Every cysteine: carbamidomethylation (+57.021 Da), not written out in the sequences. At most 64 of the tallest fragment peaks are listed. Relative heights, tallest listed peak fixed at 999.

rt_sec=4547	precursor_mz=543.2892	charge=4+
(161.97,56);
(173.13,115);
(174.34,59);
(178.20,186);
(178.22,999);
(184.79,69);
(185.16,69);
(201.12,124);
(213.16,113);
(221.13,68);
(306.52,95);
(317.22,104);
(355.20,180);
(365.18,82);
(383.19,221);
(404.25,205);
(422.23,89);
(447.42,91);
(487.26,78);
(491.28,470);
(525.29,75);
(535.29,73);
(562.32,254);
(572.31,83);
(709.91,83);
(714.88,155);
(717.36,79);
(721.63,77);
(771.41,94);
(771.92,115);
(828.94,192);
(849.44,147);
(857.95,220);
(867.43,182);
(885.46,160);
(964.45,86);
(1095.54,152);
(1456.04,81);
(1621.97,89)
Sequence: EASLLDLK(gg)EHASSLASSGLK
Certainty: 0.90
PTMs: a diglycine remnant of ubiquitin on K8; Molecular formula: C92H156N26O34; Share of listed intensity explained: 32%; Cleavages seen: 8 of 19; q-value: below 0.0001; Protein match: ELKS/Rab6-interacting/CAST family member 1 (ERC1, Q8IUD2); Residues: 672-691; Organism: Homo sapiens; Neutral mass: 2169.128 Da; Stretches of unproven order: E1-L4, K8-L14, G18-K20
Interpreted peaks: y3 (317.22) | y4 (404.25) | y5 (491.28) | y6 (562.32) | y13++ (714.88) | y14++ (771.41) | y15++ (828.94) | y16++ (885.46) | b4-H2O (383.19)

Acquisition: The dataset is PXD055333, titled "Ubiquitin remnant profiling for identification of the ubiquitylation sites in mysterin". Source organism: Homo sapiens. Sample details: strain: HEK293T; material: cells; genotype: mysterin RING finger mutant (H4014N) overexpression; extract: K-ε-GG ubiquitin remnant peptide enrichment. enzyme=trypsin. MS instrument: Orbitrap Fusion Lumos | fragmentation: HCD.